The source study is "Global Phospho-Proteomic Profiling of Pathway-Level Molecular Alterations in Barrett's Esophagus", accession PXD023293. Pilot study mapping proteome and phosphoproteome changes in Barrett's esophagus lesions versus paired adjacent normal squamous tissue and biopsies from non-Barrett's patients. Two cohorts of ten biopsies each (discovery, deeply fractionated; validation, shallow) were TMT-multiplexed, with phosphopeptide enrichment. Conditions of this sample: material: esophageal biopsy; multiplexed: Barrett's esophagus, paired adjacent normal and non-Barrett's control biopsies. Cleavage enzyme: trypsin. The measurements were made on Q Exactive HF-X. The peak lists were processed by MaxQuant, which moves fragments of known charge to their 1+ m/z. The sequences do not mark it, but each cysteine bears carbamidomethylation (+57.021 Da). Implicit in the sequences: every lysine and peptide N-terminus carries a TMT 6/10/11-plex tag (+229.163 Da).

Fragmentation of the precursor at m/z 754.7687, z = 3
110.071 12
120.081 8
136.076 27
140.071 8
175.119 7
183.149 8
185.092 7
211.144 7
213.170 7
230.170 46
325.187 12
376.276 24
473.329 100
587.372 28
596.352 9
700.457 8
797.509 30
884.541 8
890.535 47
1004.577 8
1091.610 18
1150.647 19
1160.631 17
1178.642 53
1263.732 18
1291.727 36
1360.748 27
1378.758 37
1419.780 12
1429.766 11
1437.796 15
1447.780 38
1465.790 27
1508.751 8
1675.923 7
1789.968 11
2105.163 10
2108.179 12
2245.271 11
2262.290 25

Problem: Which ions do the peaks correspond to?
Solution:
y1 +K	376.276
y2 +P	473.329
y3 +N	587.372
y4 +L	700.457
y5 +P	797.509
y6 +S	884.541
b4	890.535
b5 +N	1004.577
b6 +S	1091.610
b7 +S	1178.642
b8 +L	1291.727
b9 +S	1378.758
b10 +S	1465.790
b12 +PL	1675.923
b13 +N	1789.968
b7-H2O	1160.631
b9-H2O	1360.748
b10-H2O	1447.780
a7	1150.647
a8	1263.732
a10	1437.796
precursor	2262.290
PL-CO internal	183.149
SP internal	185.092
PL internal	211.144
PLN internal	325.187
whole tag	230.170

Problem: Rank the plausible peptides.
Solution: SKTDNSSLSSPLNPK 99%

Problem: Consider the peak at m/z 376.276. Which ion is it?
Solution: The ion observed at m/z 376.276 is y1. It represents the last residue (K), charge 1+.

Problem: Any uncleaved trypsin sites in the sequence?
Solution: Missed sites: 1, after K2.

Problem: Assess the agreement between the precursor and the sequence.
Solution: theoretical_mz=754.7685; error=+0.3 ppm.